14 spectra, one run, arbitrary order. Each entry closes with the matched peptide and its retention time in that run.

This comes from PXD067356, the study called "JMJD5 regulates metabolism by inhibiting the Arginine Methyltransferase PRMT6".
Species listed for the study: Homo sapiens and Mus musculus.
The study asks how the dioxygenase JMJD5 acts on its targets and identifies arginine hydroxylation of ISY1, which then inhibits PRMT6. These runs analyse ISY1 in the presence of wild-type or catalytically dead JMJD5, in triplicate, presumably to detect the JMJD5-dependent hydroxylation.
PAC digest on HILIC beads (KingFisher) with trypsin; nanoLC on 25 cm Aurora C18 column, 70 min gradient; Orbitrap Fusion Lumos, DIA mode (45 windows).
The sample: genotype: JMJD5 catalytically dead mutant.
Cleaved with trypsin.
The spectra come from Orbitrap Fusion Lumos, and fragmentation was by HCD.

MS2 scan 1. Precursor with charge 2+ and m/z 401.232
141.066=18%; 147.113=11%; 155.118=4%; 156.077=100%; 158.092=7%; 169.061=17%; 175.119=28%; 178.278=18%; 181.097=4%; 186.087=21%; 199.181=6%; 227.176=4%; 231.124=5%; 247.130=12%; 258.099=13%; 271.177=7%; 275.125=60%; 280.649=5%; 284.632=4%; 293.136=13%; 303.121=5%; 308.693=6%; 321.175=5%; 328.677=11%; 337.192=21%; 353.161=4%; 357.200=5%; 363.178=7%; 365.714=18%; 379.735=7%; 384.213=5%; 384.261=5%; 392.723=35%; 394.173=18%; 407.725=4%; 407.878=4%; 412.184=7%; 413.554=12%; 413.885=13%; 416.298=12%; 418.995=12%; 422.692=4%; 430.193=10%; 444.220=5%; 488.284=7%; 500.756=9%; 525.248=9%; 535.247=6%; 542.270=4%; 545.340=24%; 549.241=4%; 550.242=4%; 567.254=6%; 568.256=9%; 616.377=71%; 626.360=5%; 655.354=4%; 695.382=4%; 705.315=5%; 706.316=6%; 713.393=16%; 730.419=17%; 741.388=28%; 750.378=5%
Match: ANAERLK
Confidence: 99%
Ions assigned:
m/z 616.377: y5
m/z 392.723: prec-NH3 2+
m/z 545.340: y4
m/z 186.087: b2
m/z 365.714: y6 2+
m/z 730.419: y6
m/z 169.061: b2-NH3
m/z 713.393: y6-NH3
m/z 416.298: y3
m/z 147.113: y1
m/z 158.092: a2
m/z 308.693: y5 2+
m/z 357.200: y6-NH3 2+
m/z 542.270: b5
m/z 655.354: b6
RT: 6.4 min

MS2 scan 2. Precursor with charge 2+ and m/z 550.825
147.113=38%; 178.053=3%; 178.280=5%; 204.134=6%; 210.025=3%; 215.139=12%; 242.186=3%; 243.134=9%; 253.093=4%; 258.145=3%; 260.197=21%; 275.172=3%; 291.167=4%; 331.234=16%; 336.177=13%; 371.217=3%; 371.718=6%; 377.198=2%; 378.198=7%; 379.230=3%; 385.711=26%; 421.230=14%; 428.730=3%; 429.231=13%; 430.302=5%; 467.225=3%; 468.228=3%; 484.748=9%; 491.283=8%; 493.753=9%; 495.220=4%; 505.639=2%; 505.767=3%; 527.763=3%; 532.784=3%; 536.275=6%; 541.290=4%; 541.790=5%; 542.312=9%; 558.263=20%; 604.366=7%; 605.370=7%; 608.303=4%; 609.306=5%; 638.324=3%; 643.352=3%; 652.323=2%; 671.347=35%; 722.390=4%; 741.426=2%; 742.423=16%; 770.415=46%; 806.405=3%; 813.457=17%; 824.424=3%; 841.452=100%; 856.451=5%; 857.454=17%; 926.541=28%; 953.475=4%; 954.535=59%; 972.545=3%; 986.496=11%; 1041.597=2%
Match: RGTNEIVAIK
Confidence: 99%
Ions assigned:
m/z 841.452: b8
m/z 954.535: b9
m/z 770.415: b7
m/z 147.113: y1
m/z 671.347: b6
m/z 926.541: a9
m/z 385.711: b7 2+
m/z 260.197: y2
m/z 558.263: b5
m/z 813.457: a8
m/z 742.423: a7
m/z 331.234: y3
m/z 421.230: b8 2+
m/z 336.177: b6 2+
m/z 215.139: EI-CO internal
m/z 542.312: prec-NH3 2+
m/z 243.134: EI internal
m/z 430.302: y4
m/z 824.424: b8-NH3
m/z 643.352: a6
m/z 242.186: y2-H2O
m/z 377.198: b7-NH3 2+
RT: 23.9 min

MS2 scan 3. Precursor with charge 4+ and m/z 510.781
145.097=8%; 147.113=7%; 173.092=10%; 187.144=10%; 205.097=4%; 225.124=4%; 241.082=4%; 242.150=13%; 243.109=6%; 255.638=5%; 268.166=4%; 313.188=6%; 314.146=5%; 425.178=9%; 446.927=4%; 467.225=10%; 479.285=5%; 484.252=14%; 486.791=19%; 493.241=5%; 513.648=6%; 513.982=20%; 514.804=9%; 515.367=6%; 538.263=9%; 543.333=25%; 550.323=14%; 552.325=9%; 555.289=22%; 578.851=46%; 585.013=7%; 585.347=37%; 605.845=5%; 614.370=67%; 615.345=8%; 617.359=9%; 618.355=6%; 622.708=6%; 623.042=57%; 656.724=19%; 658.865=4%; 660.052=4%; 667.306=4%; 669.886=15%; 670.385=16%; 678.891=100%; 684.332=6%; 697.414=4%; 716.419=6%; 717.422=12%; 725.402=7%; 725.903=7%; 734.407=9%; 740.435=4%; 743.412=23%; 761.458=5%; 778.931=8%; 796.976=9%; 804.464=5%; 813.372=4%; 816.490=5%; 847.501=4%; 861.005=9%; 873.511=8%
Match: LQAGNAEEAALWRDLVRK
Confidence: 99%
Ions assigned:
m/z 678.891: y11 2+
m/z 614.370: y10 2+
m/z 578.851: y9 2+
m/z 543.333: y8 2+
m/z 743.412: y12 2+
m/z 555.289: b6
m/z 486.791: y7 2+
m/z 670.385: y11-NH3 2+
m/z 669.886: y11-H2O 2+
m/z 484.252: b5
m/z 242.150: b2
m/z 467.225: b5-NH3
m/z 538.263: b6-NH3
m/z 734.407: y12-H2O 2+
m/z 778.931: y13 2+
m/z 147.113: y1
m/z 313.188: b3
m/z 684.332: b7
m/z 515.367: y4
m/z 243.109: AGN internal
m/z 314.146: AGNA internal
m/z 225.124: b2-NH3
m/z 667.306: b7-NH3
m/z 813.372: b8
RT: 39.5 min

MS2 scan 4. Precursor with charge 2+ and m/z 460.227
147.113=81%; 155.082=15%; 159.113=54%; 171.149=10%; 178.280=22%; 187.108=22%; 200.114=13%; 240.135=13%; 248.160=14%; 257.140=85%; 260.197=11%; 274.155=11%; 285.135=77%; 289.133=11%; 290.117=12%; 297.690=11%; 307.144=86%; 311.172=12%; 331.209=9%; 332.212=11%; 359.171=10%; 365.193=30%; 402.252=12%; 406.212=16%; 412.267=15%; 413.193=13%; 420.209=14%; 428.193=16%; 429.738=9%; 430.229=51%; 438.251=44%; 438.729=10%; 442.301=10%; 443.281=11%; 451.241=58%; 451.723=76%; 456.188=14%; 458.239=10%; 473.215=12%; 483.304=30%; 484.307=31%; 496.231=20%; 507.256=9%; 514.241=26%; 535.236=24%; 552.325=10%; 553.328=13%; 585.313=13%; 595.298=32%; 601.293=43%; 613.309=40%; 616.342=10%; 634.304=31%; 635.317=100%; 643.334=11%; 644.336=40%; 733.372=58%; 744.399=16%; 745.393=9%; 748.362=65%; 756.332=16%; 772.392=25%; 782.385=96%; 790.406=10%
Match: HFGATVC(cam)K
Confidence: 99%
Ions assigned:
m/z 635.317: y6
m/z 782.385: y7
m/z 307.144: y2
m/z 257.140: a2
m/z 147.113: y1
m/z 285.135: b2
m/z 613.309: b6
m/z 595.298: b6-H2O
m/z 514.241: b5
m/z 496.231: b5-H2O
m/z 406.212: y3
m/z 585.313: a6
m/z 413.193: b4
m/z 290.117: y2-NH3
m/z 289.133: y2-H2O
m/z 507.256: y4
RT: 16.9 min

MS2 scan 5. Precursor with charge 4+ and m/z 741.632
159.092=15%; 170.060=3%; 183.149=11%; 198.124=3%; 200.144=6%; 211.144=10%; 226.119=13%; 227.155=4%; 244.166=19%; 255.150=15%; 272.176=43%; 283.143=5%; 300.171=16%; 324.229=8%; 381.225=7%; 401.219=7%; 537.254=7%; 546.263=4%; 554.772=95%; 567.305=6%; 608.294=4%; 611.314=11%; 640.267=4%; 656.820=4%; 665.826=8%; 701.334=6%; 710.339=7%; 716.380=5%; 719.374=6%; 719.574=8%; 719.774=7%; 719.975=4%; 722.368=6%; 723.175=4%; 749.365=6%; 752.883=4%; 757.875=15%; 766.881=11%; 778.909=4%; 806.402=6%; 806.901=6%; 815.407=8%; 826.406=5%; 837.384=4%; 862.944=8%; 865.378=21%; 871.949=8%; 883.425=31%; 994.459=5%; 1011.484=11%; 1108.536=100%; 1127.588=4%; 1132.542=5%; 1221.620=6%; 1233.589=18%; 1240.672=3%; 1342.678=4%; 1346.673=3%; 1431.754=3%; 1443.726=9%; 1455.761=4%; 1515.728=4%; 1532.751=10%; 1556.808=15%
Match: WLTSQTC(cam)EIRGSLPILPQGC(cam)VWHPK
Confidence: 99%
Ions assigned:
m/z 1108.536: y9
m/z 554.772: y9 2+
m/z 272.176: a2
m/z 883.425: y7
m/z 244.166: y2
m/z 300.171: b2
m/z 757.875: b13-H2O 2+
m/z 159.092: imm(W)
m/z 226.119: PQ internal
m/z 1011.484: y8
m/z 183.149: LP-CO internal
m/z 766.881: b13 2+
m/z 611.314: y10 2+
m/z 211.144: LP internal
m/z 1532.751: b13
m/z 871.949: b15 2+
m/z 862.944: b15-H2O 2+
m/z 815.407: b14 2+
m/z 324.229: LPI internal
m/z 381.225: y3
m/z 710.339: b12 2+
m/z 401.219: b3
m/z 806.901: b14-NH3 2+
m/z 1221.620: y10
m/z 567.305: y4
m/z 701.334: b12-H2O 2+
m/z 806.402: b14-H2O 2+
m/z 826.406: y6
m/z 994.459: y8-NH3
m/z 283.143: PQG internal
m/z 716.380: y12 2+
m/z 546.263: y9-NH3 2+
m/z 1515.728: b13-NH3
m/z 198.124: PQ-CO internal
m/z 1431.754: y12
RT: 44.6 min

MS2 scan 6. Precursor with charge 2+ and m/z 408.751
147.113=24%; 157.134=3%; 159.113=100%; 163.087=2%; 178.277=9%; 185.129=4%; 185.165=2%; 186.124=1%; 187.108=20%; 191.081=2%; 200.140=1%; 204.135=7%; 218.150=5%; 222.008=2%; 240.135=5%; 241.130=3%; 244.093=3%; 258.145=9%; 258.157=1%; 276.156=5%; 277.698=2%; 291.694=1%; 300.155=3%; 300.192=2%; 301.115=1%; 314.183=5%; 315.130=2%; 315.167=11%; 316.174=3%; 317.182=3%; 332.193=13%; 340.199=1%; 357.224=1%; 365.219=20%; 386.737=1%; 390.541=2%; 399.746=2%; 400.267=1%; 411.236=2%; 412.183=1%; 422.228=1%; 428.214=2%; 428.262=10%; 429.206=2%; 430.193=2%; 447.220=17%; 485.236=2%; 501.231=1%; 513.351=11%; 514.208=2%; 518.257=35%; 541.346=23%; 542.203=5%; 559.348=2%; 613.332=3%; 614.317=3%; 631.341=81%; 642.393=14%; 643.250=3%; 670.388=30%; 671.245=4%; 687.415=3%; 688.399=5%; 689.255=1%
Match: TRVALEK
Confidence: 90%
Ions assigned:
m/z 670.388: b6
m/z 147.113: y1
m/z 541.346: b5
m/z 642.393: a6
m/z 513.351: a5
m/z 428.262: b4
m/z 258.145: y2-H2O
m/z 276.156: y2
m/z 241.130: b2-NH3
m/z 399.746: prec-H2O 2+
m/z 559.348: y5
m/z 411.236: b4-NH3
m/z 400.267: a4
m/z 357.224: b3
m/z 340.199: b3-NH3
m/z 258.157: b2
Another precursor seems to contribute: SVLADQGK/2 at m/z 409.22, with b2 187.108, y2 204.135, b3 300.192, y3 332.193, y4 447.220, y5 518.257, b6 614.317, y6 631.341
RT: 14.8 min

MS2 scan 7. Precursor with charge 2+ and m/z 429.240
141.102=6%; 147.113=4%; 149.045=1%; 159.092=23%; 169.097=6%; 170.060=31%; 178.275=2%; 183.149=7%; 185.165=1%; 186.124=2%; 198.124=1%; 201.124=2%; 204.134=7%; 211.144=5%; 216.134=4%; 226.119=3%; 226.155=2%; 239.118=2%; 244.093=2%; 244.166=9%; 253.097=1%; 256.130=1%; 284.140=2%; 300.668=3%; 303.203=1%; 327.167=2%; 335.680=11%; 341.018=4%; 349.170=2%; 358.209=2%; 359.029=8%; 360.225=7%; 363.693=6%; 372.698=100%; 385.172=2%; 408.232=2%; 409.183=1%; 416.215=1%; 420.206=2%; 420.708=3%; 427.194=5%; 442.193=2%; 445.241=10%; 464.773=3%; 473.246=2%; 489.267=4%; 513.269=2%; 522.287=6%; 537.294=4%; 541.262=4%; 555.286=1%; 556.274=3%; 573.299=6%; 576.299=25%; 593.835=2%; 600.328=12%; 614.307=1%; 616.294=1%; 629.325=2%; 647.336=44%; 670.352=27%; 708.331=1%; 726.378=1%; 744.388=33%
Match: LPASEGVGK
Confidence: 99%
Ions assigned:
m/z 372.698: y8 2+
m/z 647.336: y7
m/z 744.388: y8
m/z 576.299: y6
m/z 204.134: y2
m/z 360.225: y4
m/z 183.149: a2
m/z 363.693: y8-H2O 2+
m/z 141.102: PA-CO internal
m/z 169.097: PA internal
m/z 211.144: b2
m/z 541.262: PASEGV internal
m/z 147.113: y1
m/z 489.267: y5
m/z 629.325: y7-H2O
m/z 186.124: y2-H2O
m/z 442.193: PASEG internal
m/z 385.172: PASE internal
m/z 726.378: y8-H2O
m/z 303.203: y3
m/z 256.130: PAS internal
Another precursor seems to contribute: WPQSNPK/2 at m/z 428.72, with y2 244.166, b2 284.140, y3 358.209, y4 445.241, y5 573.299, y6 670.352
RT: 18.6 min

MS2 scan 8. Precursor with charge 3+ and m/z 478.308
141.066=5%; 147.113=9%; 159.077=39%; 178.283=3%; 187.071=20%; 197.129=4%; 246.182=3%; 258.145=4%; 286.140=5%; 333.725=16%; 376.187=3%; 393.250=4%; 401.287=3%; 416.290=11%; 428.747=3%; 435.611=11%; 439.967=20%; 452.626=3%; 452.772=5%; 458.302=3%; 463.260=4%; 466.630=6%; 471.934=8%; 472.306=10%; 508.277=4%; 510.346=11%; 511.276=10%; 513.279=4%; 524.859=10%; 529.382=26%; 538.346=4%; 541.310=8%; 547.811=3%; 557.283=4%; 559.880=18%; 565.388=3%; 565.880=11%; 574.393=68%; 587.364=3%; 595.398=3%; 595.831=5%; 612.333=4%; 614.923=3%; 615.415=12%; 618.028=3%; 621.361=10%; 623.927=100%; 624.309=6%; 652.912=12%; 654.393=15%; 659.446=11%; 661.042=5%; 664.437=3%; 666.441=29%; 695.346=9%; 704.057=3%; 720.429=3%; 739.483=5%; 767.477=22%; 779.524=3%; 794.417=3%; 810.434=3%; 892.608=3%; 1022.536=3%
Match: DAVVRLIHLRLK
Confidence: 99%
Ions assigned:
m/z 623.927: y10 2+
m/z 574.393: y9 2+
m/z 159.077: a2
m/z 666.441: y5
m/z 529.382: y4
m/z 767.477: b7
m/z 439.967: y11 3+
m/z 187.071: b2
m/z 333.725: y5 2+
m/z 654.393: b6
m/z 615.415: y10-NH3 2+
m/z 659.446: y11 2+
m/z 416.290: y10 3+
m/z 565.880: y9-NH3 2+
m/z 472.306: prec-H2O 3+
m/z 524.859: y8 2+
m/z 147.113: y1
m/z 541.310: b5
m/z 739.483: a7
m/z 452.772: b8 2+
m/z 286.140: b3
m/z 258.145: a3
m/z 779.524: y6
m/z 587.364: b10 2+
m/z 892.608: y7
RT: 36.3 min

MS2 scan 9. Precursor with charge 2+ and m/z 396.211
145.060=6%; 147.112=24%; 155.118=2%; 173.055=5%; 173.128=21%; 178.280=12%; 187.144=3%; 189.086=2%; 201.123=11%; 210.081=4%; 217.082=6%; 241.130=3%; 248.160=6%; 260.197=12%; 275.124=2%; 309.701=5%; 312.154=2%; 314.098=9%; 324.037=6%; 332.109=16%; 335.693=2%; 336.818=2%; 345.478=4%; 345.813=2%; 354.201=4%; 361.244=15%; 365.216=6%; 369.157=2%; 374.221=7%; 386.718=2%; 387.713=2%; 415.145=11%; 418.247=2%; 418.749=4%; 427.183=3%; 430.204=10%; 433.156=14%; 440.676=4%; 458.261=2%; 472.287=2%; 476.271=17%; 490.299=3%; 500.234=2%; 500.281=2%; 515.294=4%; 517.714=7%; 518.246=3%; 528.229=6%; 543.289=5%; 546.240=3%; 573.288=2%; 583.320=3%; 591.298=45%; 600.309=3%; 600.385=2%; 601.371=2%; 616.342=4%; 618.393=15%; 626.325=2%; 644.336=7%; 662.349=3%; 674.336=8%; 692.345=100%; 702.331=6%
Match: VTDDTLK
Confidence: 99%
Ions assigned:
m/z 692.345: y6
m/z 591.298: y5
m/z 147.112: y1
m/z 173.128: a2
m/z 476.271: y4
m/z 332.109: TDD internal
m/z 361.244: y3
m/z 433.156: TDDT internal
m/z 260.197: y2
m/z 201.123: b2
m/z 314.098: TDD-H2O internal
m/z 674.336: y6-H2O
m/z 217.082: TD internal
m/z 458.261: y4-H2O
m/z 189.086: TD-CO internal
m/z 573.288: y5-H2O
RT: 13.2 min

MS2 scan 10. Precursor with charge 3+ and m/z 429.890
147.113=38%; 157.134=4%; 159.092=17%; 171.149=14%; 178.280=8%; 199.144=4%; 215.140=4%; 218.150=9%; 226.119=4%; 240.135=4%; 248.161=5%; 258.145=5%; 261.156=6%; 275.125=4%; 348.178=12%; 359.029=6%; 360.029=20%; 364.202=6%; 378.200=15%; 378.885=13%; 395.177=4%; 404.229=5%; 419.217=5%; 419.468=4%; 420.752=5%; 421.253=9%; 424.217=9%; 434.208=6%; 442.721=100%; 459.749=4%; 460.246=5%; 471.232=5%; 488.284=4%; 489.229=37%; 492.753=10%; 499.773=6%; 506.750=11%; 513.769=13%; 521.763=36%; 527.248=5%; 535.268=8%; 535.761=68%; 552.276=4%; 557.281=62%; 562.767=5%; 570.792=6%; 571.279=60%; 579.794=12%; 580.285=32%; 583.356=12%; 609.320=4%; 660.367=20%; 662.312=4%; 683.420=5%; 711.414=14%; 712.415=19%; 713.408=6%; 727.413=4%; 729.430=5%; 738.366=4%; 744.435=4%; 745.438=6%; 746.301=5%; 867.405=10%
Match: NRRAQEEWAK
Confidence: 99%
Ions assigned:
m/z 442.721: b7 2+
m/z 535.761: b8 2+
m/z 571.279: b9 2+
m/z 147.113: y1
m/z 159.092: imm(W)
m/z 378.200: b6 2+
m/z 867.405: b7-NH3
m/z 424.217: prec-NH3 3+
m/z 218.150: y2
m/z 434.208: b7-NH3 2+
m/z 527.248: b8-NH3 2+
m/z 404.229: y3
m/z 562.767: b9-NH3 2+
m/z 738.366: b6-NH3
m/z 609.320: b5-NH3
m/z 662.312: y5
RT: 10.9 min

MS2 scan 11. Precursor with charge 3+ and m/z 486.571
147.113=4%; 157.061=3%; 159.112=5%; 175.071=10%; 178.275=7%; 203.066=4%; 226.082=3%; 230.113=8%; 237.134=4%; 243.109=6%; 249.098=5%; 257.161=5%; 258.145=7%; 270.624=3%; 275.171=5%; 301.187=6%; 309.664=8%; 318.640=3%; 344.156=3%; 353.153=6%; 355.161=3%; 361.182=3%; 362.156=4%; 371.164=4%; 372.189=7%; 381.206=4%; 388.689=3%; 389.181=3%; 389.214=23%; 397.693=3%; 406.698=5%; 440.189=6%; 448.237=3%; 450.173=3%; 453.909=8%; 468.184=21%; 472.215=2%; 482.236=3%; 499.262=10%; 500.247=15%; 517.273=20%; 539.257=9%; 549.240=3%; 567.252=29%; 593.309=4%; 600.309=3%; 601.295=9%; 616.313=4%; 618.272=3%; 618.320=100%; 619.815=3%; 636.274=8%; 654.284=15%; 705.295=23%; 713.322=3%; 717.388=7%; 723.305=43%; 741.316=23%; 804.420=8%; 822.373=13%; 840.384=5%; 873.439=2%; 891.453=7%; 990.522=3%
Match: DSQHVSSVTQNQK
Confidence: 99%
Ions assigned:
m/z 618.320: y5
m/z 723.305: b7-H2O
m/z 567.252: b5
m/z 741.316: b7
m/z 389.214: y3
m/z 468.184: b4
m/z 517.273: y4
m/z 500.247: y4-NH3
m/z 654.284: b6
m/z 822.373: b8-H2O
m/z 175.071: a2
m/z 499.262: y4-H2O
m/z 539.257: a5
m/z 601.295: y5-NH3
m/z 230.113: TQ internal
m/z 636.274: b6-H2O
m/z 309.664: y5 2+
m/z 804.420: y7
m/z 717.388: y6
m/z 372.189: y3-NH3
m/z 891.453: y8
m/z 258.145: y2-NH3
m/z 243.109: QN internal
m/z 440.189: a4
m/z 275.171: y2
m/z 257.161: y2-H2O
m/z 840.384: b8
m/z 237.134: HV internal
m/z 203.066: b2
m/z 371.164: b7 2+
m/z 147.113: y1
m/z 362.156: b7-H2O 2+
m/z 600.309: y5-H2O
m/z 450.173: b4-H2O
m/z 713.322: a7
m/z 318.640: b6-H2O 2+
m/z 549.240: b5-H2O
m/z 226.082: b4-NH3 2+
m/z 990.522: y9
m/z 344.156: TQN internal
m/z 619.815: y11-NH3 2+
m/z 472.215: TQNQ internal
m/z 873.439: y8-H2O
RT: 10.1 min

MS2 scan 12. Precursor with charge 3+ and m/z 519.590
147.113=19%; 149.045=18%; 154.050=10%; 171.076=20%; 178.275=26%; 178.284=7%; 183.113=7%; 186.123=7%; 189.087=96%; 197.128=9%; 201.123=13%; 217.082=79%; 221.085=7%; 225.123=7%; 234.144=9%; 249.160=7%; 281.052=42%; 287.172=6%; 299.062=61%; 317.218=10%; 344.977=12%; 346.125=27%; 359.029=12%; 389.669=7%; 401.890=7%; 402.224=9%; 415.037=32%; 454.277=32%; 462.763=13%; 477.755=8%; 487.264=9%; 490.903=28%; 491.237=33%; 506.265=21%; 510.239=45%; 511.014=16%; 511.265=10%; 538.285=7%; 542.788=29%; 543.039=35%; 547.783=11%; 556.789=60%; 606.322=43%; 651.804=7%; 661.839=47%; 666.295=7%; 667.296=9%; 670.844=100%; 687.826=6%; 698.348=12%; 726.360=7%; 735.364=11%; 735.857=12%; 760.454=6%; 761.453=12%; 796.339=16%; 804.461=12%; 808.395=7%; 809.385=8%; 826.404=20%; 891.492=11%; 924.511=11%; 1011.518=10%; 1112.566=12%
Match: SEEVTGKQEDHGIK
Confidence: 99%
Ions assigned:
m/z 670.844: y12 2+
m/z 189.087: a2
m/z 217.082: b2
m/z 556.789: y10 2+
m/z 661.839: y12-H2O 2+
m/z 606.322: y11 2+
m/z 454.277: y4
m/z 346.125: b3
m/z 506.265: y9 2+
m/z 826.404: y7
m/z 147.113: y1
m/z 201.123: VT internal
m/z 1112.566: y10
m/z 698.348: y6
m/z 547.783: y10-H2O 2+
m/z 735.364: y13 2+
m/z 317.218: y3
m/z 1011.518: y9
m/z 809.385: y7-NH3
m/z 477.755: y8 2+
m/z 183.113: VT-H2O internal
m/z 808.395: y7-H2O
m/z 186.123: GK internal
m/z 726.360: y13-H2O 2+
m/z 287.172: TGK internal
RT: 13.7 min

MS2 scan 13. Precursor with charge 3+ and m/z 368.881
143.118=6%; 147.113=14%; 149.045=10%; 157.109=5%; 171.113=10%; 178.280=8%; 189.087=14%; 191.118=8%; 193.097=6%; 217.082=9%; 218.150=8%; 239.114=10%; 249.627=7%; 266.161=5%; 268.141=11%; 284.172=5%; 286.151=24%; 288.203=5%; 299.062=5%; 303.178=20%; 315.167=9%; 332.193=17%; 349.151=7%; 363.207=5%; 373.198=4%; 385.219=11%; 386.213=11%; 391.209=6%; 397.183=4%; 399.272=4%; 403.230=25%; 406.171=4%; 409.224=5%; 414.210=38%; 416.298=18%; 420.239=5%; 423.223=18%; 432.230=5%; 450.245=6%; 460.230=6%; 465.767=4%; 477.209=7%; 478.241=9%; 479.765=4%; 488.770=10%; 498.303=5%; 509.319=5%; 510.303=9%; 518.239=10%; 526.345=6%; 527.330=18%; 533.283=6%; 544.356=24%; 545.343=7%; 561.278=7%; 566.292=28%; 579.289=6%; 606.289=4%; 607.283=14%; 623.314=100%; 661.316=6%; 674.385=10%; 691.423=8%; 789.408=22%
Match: REQFQRLK
Confidence: 99%
Ions assigned:
m/z 414.210: b3
m/z 544.356: y4
m/z 286.151: b2
m/z 527.330: y4-NH3
m/z 416.298: y3
m/z 423.223: b6 2+
m/z 147.113: y1
m/z 268.141: b2-H2O
m/z 386.213: a3
m/z 691.423: y5
m/z 561.278: b4
m/z 526.345: y4-H2O
m/z 533.283: a4
m/z 363.207: prec-NH3 3+
m/z 399.272: y3-NH3
m/z 479.765: b7 2+
m/z 397.183: b3-NH3
RT: 15.7 min

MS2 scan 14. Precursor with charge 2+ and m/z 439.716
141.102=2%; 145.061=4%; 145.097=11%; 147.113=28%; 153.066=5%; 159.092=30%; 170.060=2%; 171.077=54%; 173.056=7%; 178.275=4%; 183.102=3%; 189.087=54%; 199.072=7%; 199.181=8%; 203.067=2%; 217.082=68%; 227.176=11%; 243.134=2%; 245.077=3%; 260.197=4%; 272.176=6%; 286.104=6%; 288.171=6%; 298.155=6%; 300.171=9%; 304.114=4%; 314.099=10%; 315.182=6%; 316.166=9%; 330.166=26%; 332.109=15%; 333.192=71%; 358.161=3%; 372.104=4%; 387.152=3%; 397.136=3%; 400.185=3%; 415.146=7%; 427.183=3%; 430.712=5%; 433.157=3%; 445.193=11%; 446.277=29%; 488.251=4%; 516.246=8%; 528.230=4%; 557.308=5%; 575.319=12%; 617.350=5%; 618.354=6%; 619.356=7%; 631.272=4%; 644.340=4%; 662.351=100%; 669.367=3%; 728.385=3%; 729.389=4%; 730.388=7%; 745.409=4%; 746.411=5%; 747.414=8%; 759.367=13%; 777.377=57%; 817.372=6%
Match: TDSELWK
Confidence: 99%
Ions assigned:
m/z 662.351: y5
m/z 333.192: y2
m/z 217.082: b2
m/z 777.377: y6
m/z 189.087: a2
m/z 159.092: imm(W)
m/z 446.277: y3
m/z 147.113: y1
m/z 330.166: SEL internal
m/z 332.109: DSE internal
m/z 759.367: y6-H2O
m/z 575.319: y4
m/z 445.193: DSEL internal
m/z 314.099: DSE-H2O internal
m/z 316.166: y2-NH3
m/z 300.171: LW internal
m/z 516.246: SELW internal
m/z 415.146: b4-H2O
m/z 199.072: b2-H2O
m/z 286.104: b3-H2O
m/z 272.176: LW-CO internal
m/z 315.182: y2-H2O
m/z 430.712: prec-H2O 2+
m/z 557.308: y4-H2O
m/z 528.230: b5-H2O
m/z 304.114: b3
m/z 644.340: y5-H2O
m/z 433.157: b4
m/z 243.134: EL internal
m/z 203.067: DS internal
RT: 26.4 min